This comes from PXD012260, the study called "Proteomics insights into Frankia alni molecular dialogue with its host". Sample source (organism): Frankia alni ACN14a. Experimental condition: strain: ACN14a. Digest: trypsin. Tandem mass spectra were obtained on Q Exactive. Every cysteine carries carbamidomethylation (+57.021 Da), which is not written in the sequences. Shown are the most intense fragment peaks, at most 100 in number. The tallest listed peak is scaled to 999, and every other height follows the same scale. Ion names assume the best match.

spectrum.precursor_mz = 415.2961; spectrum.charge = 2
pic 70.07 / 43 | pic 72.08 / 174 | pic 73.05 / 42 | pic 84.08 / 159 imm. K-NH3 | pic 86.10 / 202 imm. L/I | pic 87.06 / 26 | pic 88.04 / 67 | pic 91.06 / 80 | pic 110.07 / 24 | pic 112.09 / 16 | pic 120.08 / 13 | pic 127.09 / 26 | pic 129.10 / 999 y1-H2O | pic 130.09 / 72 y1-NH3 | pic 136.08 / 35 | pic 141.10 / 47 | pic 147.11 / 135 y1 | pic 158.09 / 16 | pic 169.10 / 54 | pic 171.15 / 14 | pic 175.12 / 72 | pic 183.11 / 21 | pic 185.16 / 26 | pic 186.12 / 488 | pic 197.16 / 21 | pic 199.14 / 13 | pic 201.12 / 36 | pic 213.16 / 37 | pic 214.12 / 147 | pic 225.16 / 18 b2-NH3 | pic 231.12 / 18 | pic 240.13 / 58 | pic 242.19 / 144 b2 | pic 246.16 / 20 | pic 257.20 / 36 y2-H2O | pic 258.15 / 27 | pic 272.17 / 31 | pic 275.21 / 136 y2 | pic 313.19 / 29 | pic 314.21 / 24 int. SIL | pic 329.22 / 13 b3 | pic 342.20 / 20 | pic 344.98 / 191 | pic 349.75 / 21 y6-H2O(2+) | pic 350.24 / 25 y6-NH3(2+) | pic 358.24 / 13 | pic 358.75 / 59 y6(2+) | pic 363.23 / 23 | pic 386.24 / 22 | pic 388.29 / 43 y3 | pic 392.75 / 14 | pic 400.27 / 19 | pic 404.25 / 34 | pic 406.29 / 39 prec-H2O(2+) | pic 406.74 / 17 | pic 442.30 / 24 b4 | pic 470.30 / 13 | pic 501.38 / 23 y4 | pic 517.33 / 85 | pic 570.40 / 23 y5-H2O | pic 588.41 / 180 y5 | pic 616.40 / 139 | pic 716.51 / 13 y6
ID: LKSILKK - very strong, 99%
Modifications: none
Monoisotopic mass: 828.5797 Da
Precursor mass error: -2.4 ppm
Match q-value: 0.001
Species: Frankia alni
Further peaks fit a co-eluting peptide: NVVLEKK [z=2] - 214.12 (b2), 313.19 (b3), 404.25 (y3), 517.33 (y4), 616.40 (y5)